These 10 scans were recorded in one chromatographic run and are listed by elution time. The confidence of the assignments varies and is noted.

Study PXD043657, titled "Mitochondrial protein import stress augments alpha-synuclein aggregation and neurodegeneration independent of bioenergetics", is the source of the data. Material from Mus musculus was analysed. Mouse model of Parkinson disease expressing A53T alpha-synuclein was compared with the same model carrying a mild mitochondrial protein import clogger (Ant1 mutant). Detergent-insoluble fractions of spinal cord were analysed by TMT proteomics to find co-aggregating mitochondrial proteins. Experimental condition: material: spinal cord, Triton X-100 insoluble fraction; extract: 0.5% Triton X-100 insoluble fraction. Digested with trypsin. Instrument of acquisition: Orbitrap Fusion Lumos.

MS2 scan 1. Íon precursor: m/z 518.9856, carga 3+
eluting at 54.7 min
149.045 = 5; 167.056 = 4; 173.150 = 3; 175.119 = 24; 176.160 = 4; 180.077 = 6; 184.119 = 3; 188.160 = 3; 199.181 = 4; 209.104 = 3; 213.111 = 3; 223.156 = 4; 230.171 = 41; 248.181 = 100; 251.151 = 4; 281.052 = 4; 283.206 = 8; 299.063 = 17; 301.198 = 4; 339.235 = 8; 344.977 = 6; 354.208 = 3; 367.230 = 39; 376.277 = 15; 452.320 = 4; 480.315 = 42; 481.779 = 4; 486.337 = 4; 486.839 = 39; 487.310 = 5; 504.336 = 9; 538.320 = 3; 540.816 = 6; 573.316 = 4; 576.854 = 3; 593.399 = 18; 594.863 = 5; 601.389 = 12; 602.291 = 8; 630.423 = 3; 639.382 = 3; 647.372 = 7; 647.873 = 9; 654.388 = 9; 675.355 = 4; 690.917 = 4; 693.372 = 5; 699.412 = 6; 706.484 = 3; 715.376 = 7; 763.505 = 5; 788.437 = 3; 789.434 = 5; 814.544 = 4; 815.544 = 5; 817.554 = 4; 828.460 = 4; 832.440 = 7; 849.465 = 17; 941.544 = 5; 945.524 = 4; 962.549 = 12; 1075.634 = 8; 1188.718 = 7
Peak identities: 184.119 b1²⁺, 230.171 whole tag, 339.235 a1, 367.230 b1, 376.277 y1, 452.320 a2, 480.315 b2, 481.779 y6²⁺, 538.320 y7²⁺, 593.399 b3, 594.863 y8²⁺, 706.484 b4, 763.505 b5, 832.440 y5-NH3, 849.465 y5, 945.524 y6-NH3, 962.549 y6, 1075.634 y7, 1188.718 y8
Candidates, best first:
* [TMT6plex]-HLLLGD[Carbamidomethyl]FPK[TMT6plex], tentative

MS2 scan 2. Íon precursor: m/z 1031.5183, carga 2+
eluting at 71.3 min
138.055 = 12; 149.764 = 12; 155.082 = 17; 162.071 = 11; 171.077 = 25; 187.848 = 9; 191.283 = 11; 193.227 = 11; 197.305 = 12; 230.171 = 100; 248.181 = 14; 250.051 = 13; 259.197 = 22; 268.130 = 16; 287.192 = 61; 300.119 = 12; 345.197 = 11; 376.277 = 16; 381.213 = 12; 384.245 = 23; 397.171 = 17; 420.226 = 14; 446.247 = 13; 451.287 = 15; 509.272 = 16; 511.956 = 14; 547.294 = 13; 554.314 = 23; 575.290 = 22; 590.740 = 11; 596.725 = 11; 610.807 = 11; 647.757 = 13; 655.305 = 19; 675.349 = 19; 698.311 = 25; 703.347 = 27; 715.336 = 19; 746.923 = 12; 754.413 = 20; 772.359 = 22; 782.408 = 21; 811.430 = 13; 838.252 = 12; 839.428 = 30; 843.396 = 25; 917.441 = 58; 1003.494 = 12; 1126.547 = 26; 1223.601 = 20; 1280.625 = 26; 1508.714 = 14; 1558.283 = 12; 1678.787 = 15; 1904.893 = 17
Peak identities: 230.171 whole tag, 259.197 a1, 268.130 int PP[Oxidation]G, 287.192 b1, 300.119 int P[Oxidation]GE, 381.213 int PP[Oxidation]GL, 384.245 b2, 397.171 int PP[Oxidation]GE, 509.272 int PP[Oxidation]GLAG, 554.314 b4, 698.311 y7-NH3, 715.336 y7, 754.413 a6, 772.359 y8, 782.408 b6, 811.430 a7, 839.428 b7, 843.396 y9, 1126.547 y12, 1223.601 y13, 1280.625 y14, 1508.714 y16, 1678.787 y18
Candidates, best first:
* [TMT6plex]-GPP[Oxidation]GPMGPP[Oxidation]GLAGPP[Oxidation]GESGR, doubtful

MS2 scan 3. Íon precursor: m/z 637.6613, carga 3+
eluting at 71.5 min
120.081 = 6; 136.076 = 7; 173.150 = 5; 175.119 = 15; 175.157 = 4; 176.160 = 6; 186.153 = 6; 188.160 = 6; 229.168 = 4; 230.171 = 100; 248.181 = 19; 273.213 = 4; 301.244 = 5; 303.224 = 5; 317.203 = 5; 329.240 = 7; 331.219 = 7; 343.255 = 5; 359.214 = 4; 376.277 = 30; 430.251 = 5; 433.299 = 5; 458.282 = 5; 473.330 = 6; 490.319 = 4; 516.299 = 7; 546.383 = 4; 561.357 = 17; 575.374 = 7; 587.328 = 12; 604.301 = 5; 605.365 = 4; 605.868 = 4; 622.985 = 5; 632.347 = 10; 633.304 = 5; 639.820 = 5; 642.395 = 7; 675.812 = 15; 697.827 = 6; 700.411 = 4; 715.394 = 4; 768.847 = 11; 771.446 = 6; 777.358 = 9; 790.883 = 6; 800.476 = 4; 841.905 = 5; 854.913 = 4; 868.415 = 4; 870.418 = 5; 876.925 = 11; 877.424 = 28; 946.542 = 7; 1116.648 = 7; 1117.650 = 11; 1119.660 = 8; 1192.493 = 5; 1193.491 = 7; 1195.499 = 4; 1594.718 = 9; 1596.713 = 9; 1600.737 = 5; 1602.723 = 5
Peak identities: 120.081 imm F, 136.076 imm Y, 230.171 whole tag, 303.224 a1, 331.219 b1, 376.277 y1, 490.319 y2, 516.299 b3, 561.357 y3, 715.394 b6, 790.883 y13²⁺
Candidates, best first:
* [TMT6plex]-TGQAAGFSYTDANK[TMT6plex] + a sodium ion in place of a proton (+21.982 Da) (site open), fairly confident

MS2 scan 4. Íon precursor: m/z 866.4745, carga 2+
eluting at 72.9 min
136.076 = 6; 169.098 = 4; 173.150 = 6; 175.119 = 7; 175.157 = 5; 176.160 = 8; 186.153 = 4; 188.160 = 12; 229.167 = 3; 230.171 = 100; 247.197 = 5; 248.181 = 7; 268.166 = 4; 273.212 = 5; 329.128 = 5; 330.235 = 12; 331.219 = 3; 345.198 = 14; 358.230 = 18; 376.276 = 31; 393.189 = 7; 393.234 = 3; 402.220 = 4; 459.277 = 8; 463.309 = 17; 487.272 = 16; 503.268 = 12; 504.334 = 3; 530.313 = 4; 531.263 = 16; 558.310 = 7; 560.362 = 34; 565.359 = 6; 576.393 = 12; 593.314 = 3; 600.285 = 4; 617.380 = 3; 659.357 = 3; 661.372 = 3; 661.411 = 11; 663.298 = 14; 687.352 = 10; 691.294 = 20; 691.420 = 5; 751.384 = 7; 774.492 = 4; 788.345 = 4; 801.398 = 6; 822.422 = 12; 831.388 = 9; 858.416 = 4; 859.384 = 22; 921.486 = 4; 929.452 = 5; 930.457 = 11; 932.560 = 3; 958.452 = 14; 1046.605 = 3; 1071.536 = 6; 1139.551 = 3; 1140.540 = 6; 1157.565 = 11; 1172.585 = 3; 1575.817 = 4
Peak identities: 230.171 whole tag, 268.166 int PAV, 329.128 int C[Carbamidomethyl]PA, 345.198 b1, 376.276 y1, 402.220 b2, 463.309 y2, 503.268 a3, 531.263 b3, 560.362 y3, 661.411 y4, 663.298 a4, 691.294 b4, 774.492 y5, 788.345 b5, 831.388 a6, 859.384 b6, 930.457 a7, 958.452 b7, 1071.536 b8, 1172.585 b9
Candidates, best first:
* [TMT6plex]-DGEC[Carbamidomethyl]PAVITPSK[TMT6plex], confident

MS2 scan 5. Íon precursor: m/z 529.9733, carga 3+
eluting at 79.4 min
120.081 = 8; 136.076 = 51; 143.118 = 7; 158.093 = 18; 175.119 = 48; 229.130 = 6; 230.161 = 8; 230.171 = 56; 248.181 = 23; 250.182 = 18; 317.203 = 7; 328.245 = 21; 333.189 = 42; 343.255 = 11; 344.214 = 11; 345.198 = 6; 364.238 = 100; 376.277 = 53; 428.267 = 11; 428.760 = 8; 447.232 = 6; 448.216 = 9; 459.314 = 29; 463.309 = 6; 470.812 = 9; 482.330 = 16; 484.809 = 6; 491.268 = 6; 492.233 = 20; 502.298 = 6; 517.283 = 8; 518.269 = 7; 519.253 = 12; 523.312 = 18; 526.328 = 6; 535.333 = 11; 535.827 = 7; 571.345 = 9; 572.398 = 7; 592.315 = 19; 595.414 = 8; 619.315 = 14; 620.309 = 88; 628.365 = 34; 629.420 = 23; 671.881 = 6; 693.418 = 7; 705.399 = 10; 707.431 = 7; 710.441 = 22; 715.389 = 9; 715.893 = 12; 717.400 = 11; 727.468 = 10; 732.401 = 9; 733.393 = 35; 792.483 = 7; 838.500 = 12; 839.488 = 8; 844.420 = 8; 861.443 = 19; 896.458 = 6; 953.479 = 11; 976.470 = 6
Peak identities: 158.093 y1-NH3, 175.119 y1, 229.130 y2-NH3, 230.171 whole tag, 250.182 b2²⁺, 333.189 y3, 343.255 b1, 364.238 b4²⁺, 428.267 b5²⁺, 448.216 y4, 482.330 b2-NH3, 484.809 b6²⁺, 519.253 y5, 526.328 b7-H2O²⁺, 535.333 b7²⁺, 595.414 b3-NH3, 628.365 b9²⁺, 671.881 b10²⁺, 710.441 b4-NH3, 727.468 b4, 838.500 b5-NH3, 844.420 y8-NH3, 861.443 y8, 976.470 y9
Candidates, best first:
* [TMT6plex]-LRLDQLTAN[Deamidated]SAR, confident

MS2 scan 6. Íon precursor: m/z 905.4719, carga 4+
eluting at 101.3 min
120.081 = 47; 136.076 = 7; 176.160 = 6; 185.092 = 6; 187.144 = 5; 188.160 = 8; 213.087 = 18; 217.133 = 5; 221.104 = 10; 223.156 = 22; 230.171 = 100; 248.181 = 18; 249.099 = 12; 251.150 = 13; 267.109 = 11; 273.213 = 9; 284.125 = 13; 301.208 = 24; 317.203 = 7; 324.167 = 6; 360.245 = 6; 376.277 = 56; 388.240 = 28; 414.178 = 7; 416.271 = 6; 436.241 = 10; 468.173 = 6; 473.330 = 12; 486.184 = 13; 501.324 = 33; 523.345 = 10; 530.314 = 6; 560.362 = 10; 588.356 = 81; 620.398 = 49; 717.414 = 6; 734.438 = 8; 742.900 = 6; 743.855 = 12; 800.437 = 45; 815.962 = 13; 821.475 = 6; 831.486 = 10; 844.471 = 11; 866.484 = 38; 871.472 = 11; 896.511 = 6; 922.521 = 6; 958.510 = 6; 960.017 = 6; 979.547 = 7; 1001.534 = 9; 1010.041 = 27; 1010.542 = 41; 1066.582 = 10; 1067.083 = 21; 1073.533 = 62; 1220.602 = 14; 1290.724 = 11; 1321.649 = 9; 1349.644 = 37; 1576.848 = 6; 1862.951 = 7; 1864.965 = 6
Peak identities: 120.081 imm F, 185.092 int SP, 213.087 int PD, 223.156 int HI-CO, 230.171 whole tag, 249.099 int EH-H2O, 251.150 int HI, 267.109 int EH, 273.213 a1, 284.125 int PDA, 301.208 b1, 360.245 a2, 376.277 y1, 388.240 b2, 414.178 int FEH, 473.330 a3, 486.184 int PDASD, 501.324 b3, 523.345 y2, 560.362 a4, 588.356 b4, 620.398 y3, 717.414 y4-NH3, 734.438 y4, 743.855 b12²⁺, 800.437 b6, 815.962 y13²⁺, 821.475 y5, 866.484 y14²⁺, 871.472 b7, 922.521 y6, 958.510 b8, 1001.534 y17-NH3²⁺, 1010.041 y17²⁺, 1010.542 y17²⁺ isotope, 1066.582 y18²⁺, 1067.083 y18²⁺ isotope, 1073.533 b9, 1220.602 b10, 1290.724 y10, 1321.649 a11, 1349.644 b11
Candidates, best first:
* [TMT6plex]-ASLSPDASDFEHITADTPSRPLSATSNPFK[TMT6plex] at M+1, confident

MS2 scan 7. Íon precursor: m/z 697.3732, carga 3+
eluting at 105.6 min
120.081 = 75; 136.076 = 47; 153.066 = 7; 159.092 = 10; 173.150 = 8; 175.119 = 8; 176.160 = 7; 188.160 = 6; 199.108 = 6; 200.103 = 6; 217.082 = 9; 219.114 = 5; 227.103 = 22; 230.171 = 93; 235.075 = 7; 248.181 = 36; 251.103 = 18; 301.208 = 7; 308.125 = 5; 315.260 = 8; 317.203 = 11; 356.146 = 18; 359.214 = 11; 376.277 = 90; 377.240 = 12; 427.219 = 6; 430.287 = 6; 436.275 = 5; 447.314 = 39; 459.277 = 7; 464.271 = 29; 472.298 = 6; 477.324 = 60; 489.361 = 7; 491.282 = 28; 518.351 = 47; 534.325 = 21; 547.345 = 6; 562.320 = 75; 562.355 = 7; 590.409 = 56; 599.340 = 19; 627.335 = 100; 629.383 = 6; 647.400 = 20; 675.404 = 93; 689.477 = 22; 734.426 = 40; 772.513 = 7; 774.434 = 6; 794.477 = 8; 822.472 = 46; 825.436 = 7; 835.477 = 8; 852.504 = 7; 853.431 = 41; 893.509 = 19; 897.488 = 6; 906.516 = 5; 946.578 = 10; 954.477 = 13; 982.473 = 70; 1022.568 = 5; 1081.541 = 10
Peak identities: 120.081 imm F, 136.076 imm Y, 200.103 int AQ, 217.082 int SE, 219.114 int FA, 230.171 whole tag, 251.103 int YS, 376.277 y1, 377.240 b1, 430.287 y2-NH3, 447.314 y2, 491.282 b2, 518.351 y3, 534.325 a3, 562.320 b3, 629.383 y4-H2O, 647.400 y4, 675.404 b4, 734.426 y5, 794.477 a5, 822.472 b5, 893.509 b6, 897.488 y6
Candidates, best first:
* [TMT6plex]-FNALFAQGN[Deamidated]YSEAAK[TMT6plex], leaning
* [TMT6plex]-FNALFAQ[Deamidated]GNYSEAAK[TMT6plex], doubtful
Positional isomers that this scan does not fully resolve.

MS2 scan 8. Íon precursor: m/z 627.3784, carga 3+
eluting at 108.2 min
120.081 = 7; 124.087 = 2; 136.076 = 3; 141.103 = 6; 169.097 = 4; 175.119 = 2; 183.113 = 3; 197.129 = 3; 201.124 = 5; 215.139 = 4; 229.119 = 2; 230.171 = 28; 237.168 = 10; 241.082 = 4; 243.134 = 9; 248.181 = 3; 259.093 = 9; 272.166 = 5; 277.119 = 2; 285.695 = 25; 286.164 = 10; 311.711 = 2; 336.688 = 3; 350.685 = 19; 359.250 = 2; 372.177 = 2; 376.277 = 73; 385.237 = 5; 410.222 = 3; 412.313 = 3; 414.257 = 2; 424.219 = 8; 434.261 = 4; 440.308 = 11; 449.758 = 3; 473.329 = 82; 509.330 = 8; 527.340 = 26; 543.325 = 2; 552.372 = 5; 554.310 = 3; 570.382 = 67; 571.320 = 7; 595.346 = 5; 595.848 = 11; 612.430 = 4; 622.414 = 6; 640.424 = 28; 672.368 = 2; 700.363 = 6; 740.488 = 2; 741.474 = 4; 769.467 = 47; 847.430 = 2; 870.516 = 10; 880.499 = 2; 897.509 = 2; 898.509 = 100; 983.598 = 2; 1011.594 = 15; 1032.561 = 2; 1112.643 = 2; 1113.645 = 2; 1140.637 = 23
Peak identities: 141.103 int AP-CO, 169.097 int AP, 183.113 int LS-H2O, 201.124 int LS, 215.139 int IE-CO, 229.119 int EV, 230.171 whole tag, 237.168 y2²⁺, 241.082 int EE-H2O, 243.134 int IE, 259.093 int EE, 285.695 y3²⁺, 359.250 y1-NH3, 372.177 int IEE, 376.277 y1, 412.313 a2, 440.308 b2, 473.329 y2, 509.330 b3-H2O, 527.340 b3, 552.372 y3-H2O, 570.382 y3, 612.430 a4, 622.414 b4-H2O, 640.424 b4, 740.488 y5, 741.474 a5, 769.467 b5, 870.516 a6, 880.499 b6-H2O, 898.509 b6, 983.598 a7, 1011.594 b7, 1112.643 a8, 1113.645 a8 isotope, 1140.637 b8
Candidates, best first:
* [TMT6plex]-PLSIEEIEVAPPK[TMT6plex], confident

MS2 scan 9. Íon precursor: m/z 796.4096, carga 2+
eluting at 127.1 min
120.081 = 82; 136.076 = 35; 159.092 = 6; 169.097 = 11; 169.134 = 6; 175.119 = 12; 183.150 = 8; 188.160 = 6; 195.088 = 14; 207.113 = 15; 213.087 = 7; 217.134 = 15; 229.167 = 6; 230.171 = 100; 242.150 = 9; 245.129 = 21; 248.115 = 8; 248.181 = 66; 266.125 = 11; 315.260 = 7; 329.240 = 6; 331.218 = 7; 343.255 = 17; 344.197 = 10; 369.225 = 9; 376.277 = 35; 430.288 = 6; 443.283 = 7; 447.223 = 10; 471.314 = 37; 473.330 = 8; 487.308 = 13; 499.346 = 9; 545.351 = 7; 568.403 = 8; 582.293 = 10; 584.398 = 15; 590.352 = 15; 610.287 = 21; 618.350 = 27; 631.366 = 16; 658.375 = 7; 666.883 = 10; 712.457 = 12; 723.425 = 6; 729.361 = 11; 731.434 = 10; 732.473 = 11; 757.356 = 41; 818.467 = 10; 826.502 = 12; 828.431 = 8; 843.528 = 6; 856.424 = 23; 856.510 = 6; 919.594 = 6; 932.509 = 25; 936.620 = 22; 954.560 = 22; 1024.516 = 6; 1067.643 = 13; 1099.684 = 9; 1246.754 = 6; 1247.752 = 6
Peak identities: 120.081 imm F, 136.076 imm Y, 230.171 whole tag, 331.218 b1, 430.288 b2, 487.308 b3, 590.352 a4, 618.350 b4, 731.434 b5, 818.467 b6, 932.509 b7
Candidates, best first:
* [TMT6plex]-TVGMLSNMISFY, leaning

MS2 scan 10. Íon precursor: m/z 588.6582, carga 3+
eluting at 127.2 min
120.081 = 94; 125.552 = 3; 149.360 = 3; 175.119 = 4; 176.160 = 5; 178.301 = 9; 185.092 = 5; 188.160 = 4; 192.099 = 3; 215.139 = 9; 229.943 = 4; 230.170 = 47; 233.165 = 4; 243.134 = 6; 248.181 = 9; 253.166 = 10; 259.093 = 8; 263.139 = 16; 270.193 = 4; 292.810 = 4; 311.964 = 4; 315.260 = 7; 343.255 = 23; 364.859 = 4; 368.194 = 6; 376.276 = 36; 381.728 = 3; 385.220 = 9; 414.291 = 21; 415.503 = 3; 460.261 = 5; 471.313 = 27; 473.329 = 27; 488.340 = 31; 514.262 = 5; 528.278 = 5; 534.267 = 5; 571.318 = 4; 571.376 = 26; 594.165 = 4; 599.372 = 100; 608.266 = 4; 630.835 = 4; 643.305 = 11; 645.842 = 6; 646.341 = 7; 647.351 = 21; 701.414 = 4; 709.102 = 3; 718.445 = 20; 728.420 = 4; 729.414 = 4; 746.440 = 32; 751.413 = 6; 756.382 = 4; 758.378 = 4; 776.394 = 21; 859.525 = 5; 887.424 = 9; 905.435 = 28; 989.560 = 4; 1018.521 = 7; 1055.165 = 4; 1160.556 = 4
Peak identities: 120.081 imm F, 215.139 int LE-CO, 230.170 whole tag, 243.134 int LE, 259.093 int EE, 263.139 y2, 270.193 int LR, 315.260 a1, 343.255 b1, 385.220 int LRN[Deamidated], 414.291 b2, 471.313 b3, 514.262 int ELRN[Deamidated], 528.278 int EELR, 534.267 y4, 571.376 a4, 599.372 b4, 647.351 y5, 718.445 a5, 729.414 b5-NH3, 746.440 b5, 751.413 b11²⁺, 758.378 y6-H2O, 776.394 y6, 859.525 b6, 887.424 y7-H2O, 905.435 y7, 1018.521 y8
Candidates, best first:
* [TMT6plex]-LAGQFLEELRN[Deamidated]PF, confident